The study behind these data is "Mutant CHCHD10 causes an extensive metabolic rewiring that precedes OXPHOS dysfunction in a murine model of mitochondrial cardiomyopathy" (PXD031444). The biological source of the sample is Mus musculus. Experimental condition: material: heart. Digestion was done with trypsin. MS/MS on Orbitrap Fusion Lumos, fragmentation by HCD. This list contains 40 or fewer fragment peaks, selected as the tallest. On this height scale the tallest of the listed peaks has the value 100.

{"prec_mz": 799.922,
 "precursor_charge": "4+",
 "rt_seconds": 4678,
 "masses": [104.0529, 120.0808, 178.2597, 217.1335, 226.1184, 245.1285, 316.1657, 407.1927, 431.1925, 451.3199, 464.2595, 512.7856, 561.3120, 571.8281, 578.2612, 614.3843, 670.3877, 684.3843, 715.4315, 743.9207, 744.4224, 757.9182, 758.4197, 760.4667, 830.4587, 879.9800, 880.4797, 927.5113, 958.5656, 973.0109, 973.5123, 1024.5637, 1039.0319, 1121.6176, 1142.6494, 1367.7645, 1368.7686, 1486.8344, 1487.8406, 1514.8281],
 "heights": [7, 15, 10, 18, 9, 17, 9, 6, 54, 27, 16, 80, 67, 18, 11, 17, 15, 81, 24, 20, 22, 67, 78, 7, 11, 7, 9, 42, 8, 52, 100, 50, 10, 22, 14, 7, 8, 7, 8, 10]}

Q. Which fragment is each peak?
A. 973.5123 b15^2 13C, 684.3843 b10^2, 512.7856 y6^2, 758.4197 b11^2 13C, 757.9182 b11^2, 561.3120 y7^2, 431.1925 PFAD internal, 973.0109 b15^2, 1024.5637 y6, 927.5113 y5, 451.3199 y1, 715.4315 y3, 1121.6176 y7, 571.8281 b8^2, 217.1335 FP-28 internal, 245.1285 FP internal, 614.3843 y2, 464.2595 y5^2, 120.0808 immonium F, 1142.6494 b8, 830.4587 y4, 1514.8281 b11, 316.1657 PFA internal, 226.1184 PQ internal, 880.4797 b13^2 13C, 1487.8406 a11 13C, 958.5656 b6, 1368.7686 b10 13C, 1367.7645 b10, 760.4667 b4, 104.0529 immonium M, 1486.8344 a11, 879.9800 b13^2, 407.1927 PPPD internal

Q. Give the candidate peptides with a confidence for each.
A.
#1 [TMTpro]-VRAEPTPSPQFPFADMPPPDTYK[TMTpro]	0.99